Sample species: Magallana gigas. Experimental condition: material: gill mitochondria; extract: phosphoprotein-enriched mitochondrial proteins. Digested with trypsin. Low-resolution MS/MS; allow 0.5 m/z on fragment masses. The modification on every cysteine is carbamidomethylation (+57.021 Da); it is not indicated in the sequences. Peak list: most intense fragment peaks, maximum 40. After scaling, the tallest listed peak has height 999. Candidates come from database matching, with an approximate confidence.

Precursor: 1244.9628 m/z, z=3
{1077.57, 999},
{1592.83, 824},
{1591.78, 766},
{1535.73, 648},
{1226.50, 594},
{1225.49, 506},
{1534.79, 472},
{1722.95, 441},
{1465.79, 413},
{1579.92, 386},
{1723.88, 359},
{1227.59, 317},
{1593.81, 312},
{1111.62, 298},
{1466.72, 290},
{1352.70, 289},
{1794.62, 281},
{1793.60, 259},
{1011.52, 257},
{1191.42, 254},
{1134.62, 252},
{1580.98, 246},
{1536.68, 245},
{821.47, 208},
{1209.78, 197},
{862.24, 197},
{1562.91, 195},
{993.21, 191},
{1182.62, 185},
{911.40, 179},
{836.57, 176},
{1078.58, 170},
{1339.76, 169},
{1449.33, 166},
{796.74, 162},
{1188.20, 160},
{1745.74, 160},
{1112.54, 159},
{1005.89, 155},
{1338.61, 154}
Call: ELPDEDKIELAVINPAYVMGPVIN(deam)GSMSTSSEVVK (confidence 0.80)
Precursor neutral mass: 3731.867 Da
Fragment matches: y8 836.57; b18^2 1005.89; y21^2 1077.57; y11 1111.62; y11 M+1 1112.54; y22^2 1134.62; b10 1182.62; y23^2 1191.42; y12 1226.50; y12 M+1 1227.59; y13 1339.76; b12 1352.70; b27^2 1449.33; b13 1465.79; b13 M+1 1466.72; y15 1535.73; y15 M+1 1536.68; b14-17 1562.91; b14 1579.92; b14 M+1 1580.98; y16 1592.83; y16 M+1 1593.81; y33^2 1745.74